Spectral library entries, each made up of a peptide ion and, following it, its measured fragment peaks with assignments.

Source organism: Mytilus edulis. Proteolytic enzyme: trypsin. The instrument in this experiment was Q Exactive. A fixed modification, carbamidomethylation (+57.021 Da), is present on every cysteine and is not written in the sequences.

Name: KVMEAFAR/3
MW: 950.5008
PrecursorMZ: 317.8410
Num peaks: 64
70.029 4
70.065 29
72.081 18 immonium V
74.060 6
84.045 25 immonium E-H2O
84.081 65 immonium K-NH3
86.096 71
87.044 7
101.107 7 a1
102.055 25 immonium E
104.053 8 immonium M
105.066 11
110.071 24
112.087 3 immonium R-NH3
114.066 6
119.049 14
120.080 100 immonium F
129.102 45
130.049 4
130.086 17
136.075 14
143.117 4
147.044 26
147.112 25
155.081 6
155.117 5
158.092 13 y1-NH3
159.112 16
166.060 5
173.091 10
175.118 45 y1
183.148 3
186.123 5
191.117 7
197.128 6
215.120 7
216.098 4
228.133 6
228.170 6 b2
229.129 10 y2-NH3
235.117 9
244.164 7
246.156 42 y2
246.180 7
251.149 3
260.195 6
263.657 20
271.212 9
276.165 6
296.495 3
312.183 26
359.211 8 b3
376.198 3 y3-NH3
389.250 18
393.223 32 y3
435.271 17
448.251 2
464.260 9 y4
470.240 2 b4-H2O
488.255 5 b4
526.305 13
564.309 6
575.294 2 y5-H2O
623.361 11
Conf.: high, 99%